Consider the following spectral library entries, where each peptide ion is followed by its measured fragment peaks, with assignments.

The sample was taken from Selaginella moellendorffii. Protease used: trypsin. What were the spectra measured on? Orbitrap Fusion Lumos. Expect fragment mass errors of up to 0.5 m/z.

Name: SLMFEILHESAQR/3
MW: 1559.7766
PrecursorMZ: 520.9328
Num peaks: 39
173.2 3 a2
201.2 3 b2
283.2 1
287.2 2
299.0 1
301.1 1
303.1 2 y2
318.3 2
332.3 2
364.4 2 y6++
403.4 3
404.4 2
431.4 9
432.5 1
437.2 1
454.5 7 y11+++
467.5 2
477.4 1
479.4 2
484.4 1
485.2 1
486.3 1
499.5 1
502.4 16
503.4 7
504.3 4
505.3 4
508.6 1
511.7 2
512.5 3
514.8 2
542.0 6
605.5 1
615.6 30 y10++
616.5 3
676.3 1
681.2 100 y11++
682.0 14
857.8 1
Est. probability: 99%

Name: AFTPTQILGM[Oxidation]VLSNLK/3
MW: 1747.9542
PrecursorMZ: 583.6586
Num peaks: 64
320.3 8 b3
374.4 14 y3
410.9 19 y7++
414.1 9
428.0 25 b8-H2O++
437.0 5 b8++
439.4 46 y8++
456.6 7 b9-H2O++
461.4 52 y4
462.4 8 y4 isotope
466.9 8
496.1 27 y9++
505.4 14
511.7 5
521.2 5
522.0 5
523.1 6
530.0 30 b10-H2O++
539.1 11 b10++
547.7 12
552.6 26 y10++
556.6 24
557.8 7
565.5 40
566.4 11
567.5 5
571.1 6
571.9 35
572.6 14
573.7 8
574.5 67 y5
575.5 24 y5 isotope
622.6 7
628.5 7 b6-H2O
636.1 62 b12-H2O++
645.2 28 b12++
646.5 7 b6
670.8 5
673.6 23 y6
674.7 7 y6 isotope
679.7 29 b13-H2O++
688.7 17 b13++
695.2 16
715.8 70 y13++
716.6 5
736.7 15 b14-H2O++
741.6 22 b7-H2O
742.6 5
759.6 18 b7
760.6 5 b7 isotope
766.3 100 y14++
767.2 15
793.3 27 b15-H2O++
802.4 18 b15++
820.7 10 y7
854.7 18
872.7 15 b8
873.8 5 b8 isotope
877.6 38 y8
878.7 12 y8 isotope
911.8 6
1076.9 7
1175.9 6
1176.9 5
Est. probability: 99%